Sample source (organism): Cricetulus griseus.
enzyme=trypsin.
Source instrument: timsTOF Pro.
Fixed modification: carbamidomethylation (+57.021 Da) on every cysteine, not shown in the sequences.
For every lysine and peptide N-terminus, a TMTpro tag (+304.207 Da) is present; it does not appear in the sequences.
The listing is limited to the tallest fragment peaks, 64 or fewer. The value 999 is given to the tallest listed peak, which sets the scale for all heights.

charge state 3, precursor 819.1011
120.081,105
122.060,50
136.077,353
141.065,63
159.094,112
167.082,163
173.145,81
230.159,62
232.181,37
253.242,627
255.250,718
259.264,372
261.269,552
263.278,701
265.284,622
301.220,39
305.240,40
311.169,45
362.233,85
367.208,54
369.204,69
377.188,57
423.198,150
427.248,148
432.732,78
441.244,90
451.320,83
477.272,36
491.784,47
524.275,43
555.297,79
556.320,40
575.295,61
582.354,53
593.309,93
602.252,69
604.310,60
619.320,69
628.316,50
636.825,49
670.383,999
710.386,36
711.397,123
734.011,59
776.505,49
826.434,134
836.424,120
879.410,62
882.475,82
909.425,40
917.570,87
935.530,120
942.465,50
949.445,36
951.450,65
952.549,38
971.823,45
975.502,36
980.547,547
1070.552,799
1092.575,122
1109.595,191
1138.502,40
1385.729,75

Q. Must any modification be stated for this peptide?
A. No reportable modification.

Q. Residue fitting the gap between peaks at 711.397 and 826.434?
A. The peaks are 115.037 apart, matching aspartate (D) with residue mass 115.027.

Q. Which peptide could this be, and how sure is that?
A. GPPNPNVEYIPFDEMK
Assignment confidence: very strong

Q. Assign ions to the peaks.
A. 451.320 = y1 +K, 582.354 = y2 +M, 711.397 = y3 +E, 826.434 = y4 +D, 1070.552 = y6 +PF, 362.233 = b1 +G, 670.383 = b4 +PPN, 980.547 = b7 +PNV, 1109.595 = b8 +E, 1385.729 = b10 +YI, 836.424 = y11-NH3++, 1092.575 = b8-NH3, 952.549 = a7, 311.169 = int. PNV, 423.198 = int. PNPN, 619.320 = int. PPNPNV, 120.081 = F immonium, 136.077 = Y immonium

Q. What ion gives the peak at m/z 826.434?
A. Ion: y4. m/z: 826.434. Corresponds to the last 4 residues (DEMK), charge 1+.